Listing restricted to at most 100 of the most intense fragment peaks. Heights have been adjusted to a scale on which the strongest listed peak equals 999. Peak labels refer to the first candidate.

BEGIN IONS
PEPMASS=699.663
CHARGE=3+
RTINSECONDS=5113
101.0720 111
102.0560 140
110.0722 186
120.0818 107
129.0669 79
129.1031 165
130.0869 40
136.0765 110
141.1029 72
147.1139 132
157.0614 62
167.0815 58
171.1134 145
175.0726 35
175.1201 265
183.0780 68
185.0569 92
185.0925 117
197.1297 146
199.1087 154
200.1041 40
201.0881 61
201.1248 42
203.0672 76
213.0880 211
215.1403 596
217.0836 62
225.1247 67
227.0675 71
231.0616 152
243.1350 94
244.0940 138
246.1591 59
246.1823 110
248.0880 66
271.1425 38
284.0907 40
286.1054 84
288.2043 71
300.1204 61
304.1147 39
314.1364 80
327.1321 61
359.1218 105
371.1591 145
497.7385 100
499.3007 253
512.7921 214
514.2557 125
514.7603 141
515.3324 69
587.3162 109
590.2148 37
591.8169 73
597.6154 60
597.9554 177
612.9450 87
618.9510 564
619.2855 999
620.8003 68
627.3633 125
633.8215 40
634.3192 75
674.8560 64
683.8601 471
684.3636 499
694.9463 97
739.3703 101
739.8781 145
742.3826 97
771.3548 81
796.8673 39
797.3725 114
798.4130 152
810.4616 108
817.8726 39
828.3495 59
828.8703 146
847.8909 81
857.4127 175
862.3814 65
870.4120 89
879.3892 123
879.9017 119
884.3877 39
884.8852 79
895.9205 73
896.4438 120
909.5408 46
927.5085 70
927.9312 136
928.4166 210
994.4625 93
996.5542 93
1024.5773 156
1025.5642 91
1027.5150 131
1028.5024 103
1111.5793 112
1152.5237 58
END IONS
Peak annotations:
mz,ion
175.1201,y1 +R
499.3007,y5
627.3633,y7 +GA
742.3826,y8 +D
857.4127,y9 +D
994.4625,y10 +H
497.7385,y10++
1152.5237,y12 +SA
771.3548,y15++ +M[Oxidation]EL
828.8703,y16++ +D
879.3892,y17++ +T
927.9312,y18++ +P
618.9510,y18+++
243.1350,b2 +EL
796.8673,y16-CH4SO++
895.9205,y18-CH4SO++
225.1247,b2-H2O
102.0560,a1
215.1403,a2
244.0940,int DGA
314.1364,int PTD
359.1218,int DDGA
590.2148,int PTDM[Oxidation]E
110.0722,immonium H
619.2855,y18+++ isotope
Proposed peptide: ELPTDM[Oxidation]ELSAHDDGAPAGVR, 99%
PTMs: oxidation on M6
Elemental formula: C86H137N25O34S
Theoretical neutral mass: 2095.9480 Da
Intensity explained: 38%
Bonds covered: 11 of 19
Protein match: A-kinase anchor protein 13 (AKAP13, Q12802)
Location: 1194-1213
Measured neutral mass: 2095.967 Da

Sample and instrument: The biological material was derived from Homo sapiens. Sample details: method: Q Exactive, LC-MS/MS. Digested with trypsin. Fragmentation was carried out by HCD.